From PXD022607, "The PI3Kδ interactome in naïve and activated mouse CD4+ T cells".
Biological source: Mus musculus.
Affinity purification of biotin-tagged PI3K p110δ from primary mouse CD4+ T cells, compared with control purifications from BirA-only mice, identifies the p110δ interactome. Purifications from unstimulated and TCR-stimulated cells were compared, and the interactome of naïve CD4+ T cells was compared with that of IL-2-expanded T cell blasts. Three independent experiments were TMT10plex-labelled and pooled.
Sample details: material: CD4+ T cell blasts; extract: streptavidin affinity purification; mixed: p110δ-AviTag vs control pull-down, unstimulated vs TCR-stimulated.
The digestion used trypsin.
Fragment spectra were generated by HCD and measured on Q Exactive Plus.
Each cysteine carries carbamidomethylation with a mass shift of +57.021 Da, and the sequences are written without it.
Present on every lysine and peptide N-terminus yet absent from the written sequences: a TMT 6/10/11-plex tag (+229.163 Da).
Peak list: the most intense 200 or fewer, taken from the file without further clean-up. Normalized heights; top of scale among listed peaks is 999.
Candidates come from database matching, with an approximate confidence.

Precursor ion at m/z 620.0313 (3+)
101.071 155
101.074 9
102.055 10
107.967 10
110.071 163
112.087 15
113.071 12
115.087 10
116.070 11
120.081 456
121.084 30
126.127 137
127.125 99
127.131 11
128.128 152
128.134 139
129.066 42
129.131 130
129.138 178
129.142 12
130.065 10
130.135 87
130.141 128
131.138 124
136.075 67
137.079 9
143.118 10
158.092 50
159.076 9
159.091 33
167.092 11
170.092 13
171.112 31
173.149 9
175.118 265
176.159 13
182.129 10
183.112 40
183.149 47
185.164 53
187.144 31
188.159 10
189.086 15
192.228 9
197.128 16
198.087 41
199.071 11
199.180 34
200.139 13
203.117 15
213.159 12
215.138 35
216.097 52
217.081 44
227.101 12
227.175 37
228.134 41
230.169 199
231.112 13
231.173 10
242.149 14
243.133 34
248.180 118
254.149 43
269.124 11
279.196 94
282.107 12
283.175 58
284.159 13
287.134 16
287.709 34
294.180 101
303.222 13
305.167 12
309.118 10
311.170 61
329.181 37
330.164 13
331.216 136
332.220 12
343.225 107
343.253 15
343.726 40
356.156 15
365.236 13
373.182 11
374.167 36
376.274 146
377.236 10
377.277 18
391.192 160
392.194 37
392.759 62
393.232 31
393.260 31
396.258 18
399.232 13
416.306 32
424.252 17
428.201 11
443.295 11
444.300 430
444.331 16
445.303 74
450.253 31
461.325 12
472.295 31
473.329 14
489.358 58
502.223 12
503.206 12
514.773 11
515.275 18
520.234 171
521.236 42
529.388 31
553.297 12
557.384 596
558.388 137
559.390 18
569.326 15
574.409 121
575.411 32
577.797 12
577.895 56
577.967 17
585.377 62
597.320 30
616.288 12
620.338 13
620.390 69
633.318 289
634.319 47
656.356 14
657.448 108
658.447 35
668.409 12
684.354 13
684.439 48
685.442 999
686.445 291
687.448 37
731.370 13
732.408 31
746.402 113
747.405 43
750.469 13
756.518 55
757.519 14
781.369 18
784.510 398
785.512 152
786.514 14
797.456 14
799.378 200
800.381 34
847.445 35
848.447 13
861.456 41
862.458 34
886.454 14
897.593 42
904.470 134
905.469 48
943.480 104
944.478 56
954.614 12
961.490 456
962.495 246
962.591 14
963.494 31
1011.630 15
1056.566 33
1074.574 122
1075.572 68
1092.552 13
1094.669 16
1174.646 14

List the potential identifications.
TLLQVLGGTLLESER 0.99

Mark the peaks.
101.071 -> Imm-Q; 102.055 -> Imm-E; 112.087 -> Imm-R-NH3; 126.127 -> reporter ion; 127.125 -> reporter ion; 127.131 -> reporter ion; 128.128 -> reporter ion; 128.134 -> reporter ion; 129.131 -> reporter ion; 129.138 -> reporter ion; 129.142 -> reporter ion; 130.135 -> reporter ion; 130.141 -> reporter ion; 131.138 -> reporter ion; 143.118 -> internal LG-CO; 158.092 -> y1-NH3; 159.076 -> internal GT; 171.112 -> internal LG; 175.118 -> y1; 185.164 -> internal VL-CO; 187.144 -> internal TL-CO; 189.086 -> internal ES-CO; 197.128 -> internal TL-H2O; 198.087 -> internal GGT-H2O; 199.071 -> internal ES-H2O; 199.180 -> internal LL-CO; 200.139 -> internal QV-CO; 213.159 -> internal VL; 215.138 -> internal TL; 216.097 -> internal GGT; 217.081 -> internal ES; 227.175 -> internal LL; 228.134 -> internal QV; 230.169 -> tag ion; 231.173 -> tag ion iso1; 242.149 -> internal LQ; 243.133 -> internal LE; 287.134 -> y2-NH3; 303.222 -> a1; 329.181 -> internal LGGT; 330.164 -> internal LES; 331.216 -> b1; 332.220 -> b1 iso1; 373.182 -> y3-H2O; 374.167 -> y3-NH3; 391.192 -> y3; 392.194 -> y3 iso1; 416.306 -> a2; 444.300 -> b2; 445.303 -> b2 iso1; 502.223 -> y4-H2O; 503.206 -> y4-NH3; 520.234 -> y4; 521.236 -> y4 iso1; 529.388 -> a3; 557.384 -> b3; 558.388 -> b3 iso1; 559.390 -> b3 iso2; 616.288 -> y5-NH3; 633.318 -> y5; 634.319 -> y5 iso1; 657.448 -> a4; 658.447 -> a4 iso1; 668.409 -> b4-NH3; 685.442 -> b4; 686.445 -> b4 iso1; 687.448 -> b4 iso2; 746.402 -> y6; 747.405 -> y6 iso1; 756.518 -> a5; 757.519 -> a5 iso1; 784.510 -> b5; 785.512 -> b5 iso1; 786.514 -> b5 iso2; 847.445 -> y7; 848.447 -> y7 iso1; 886.454 -> y8-H2O; 897.593 -> b6; 904.470 -> y8; 905.469 -> y8 iso1; 943.480 -> y9-H2O; 944.478 -> y9-H2O iso1; 954.614 -> b7; 961.490 -> y9; 962.495 -> y9 iso1; 963.494 -> y9 iso2; 1011.630 -> b8; 1056.566 -> y10-H2O; 1074.574 -> y10; 1075.572 -> y10 iso1; 1094.669 -> b9-H2O

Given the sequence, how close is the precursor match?
The error is -2.9 ppm, given a calculated m/z of 620.0331.